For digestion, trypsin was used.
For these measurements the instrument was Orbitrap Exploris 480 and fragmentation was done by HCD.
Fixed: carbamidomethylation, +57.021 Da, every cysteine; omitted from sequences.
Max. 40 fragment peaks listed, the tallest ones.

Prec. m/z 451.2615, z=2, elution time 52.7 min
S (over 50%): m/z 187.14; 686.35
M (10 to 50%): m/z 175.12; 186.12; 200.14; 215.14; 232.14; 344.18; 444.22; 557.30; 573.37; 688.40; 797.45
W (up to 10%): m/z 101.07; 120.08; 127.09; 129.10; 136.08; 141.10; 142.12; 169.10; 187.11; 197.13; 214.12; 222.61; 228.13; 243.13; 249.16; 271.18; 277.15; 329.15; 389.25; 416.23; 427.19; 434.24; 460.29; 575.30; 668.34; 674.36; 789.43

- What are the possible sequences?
  #1 NVDIATIR, probable

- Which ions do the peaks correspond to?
  y6 = 688.40 | y1 = 175.12 | a2 = 186.12 | y5 = 573.37 | y4 = 460.29 | b2 = 214.12 | y2-NH3 = 271.18 | b3 = 329.15 | y3 = 389.25
Apparently also in the isolation window: TIELPDGR, 2+, precursor 450.74. Ions: b2 = 215.14 | y2 = 232.14 | b3 = 344.18 | y4 = 444.22 | y5 = 557.30 | y6 = 686.35